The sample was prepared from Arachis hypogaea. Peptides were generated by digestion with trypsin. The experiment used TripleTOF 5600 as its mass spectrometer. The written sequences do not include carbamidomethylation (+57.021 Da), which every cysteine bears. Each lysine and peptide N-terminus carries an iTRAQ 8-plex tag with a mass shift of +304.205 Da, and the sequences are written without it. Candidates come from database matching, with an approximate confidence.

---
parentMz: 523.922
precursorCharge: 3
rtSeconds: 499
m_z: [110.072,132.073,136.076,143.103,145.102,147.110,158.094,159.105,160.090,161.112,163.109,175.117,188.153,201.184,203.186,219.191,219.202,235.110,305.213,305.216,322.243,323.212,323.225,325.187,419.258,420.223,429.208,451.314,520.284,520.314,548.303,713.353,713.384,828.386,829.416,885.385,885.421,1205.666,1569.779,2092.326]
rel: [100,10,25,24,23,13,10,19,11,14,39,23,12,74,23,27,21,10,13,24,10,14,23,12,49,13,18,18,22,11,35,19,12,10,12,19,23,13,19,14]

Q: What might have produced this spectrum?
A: NEHGDFEYVR
How sure: 0.99

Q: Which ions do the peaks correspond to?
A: 175.117 y1, 713.353 y5, 828.386 y6, 885.421 y7, 419.258 b1, 548.303 b2, 429.208 b5²⁺, 158.094 y1-NH3, 420.223 y3-NH3, 110.072 imm H, 136.076 imm Y, 305.213 intact tag

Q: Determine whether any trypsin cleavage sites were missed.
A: There are none.

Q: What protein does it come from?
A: DNA replication licensing factor MCM2 (Ahy_A01g001093, A0A445EM19), residues 235 to 244; number of other genes with the same peptide: 1.

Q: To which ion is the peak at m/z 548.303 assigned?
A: m/z 548.303 is identified as b2, representing the first 2 residues (NE), charge 1+.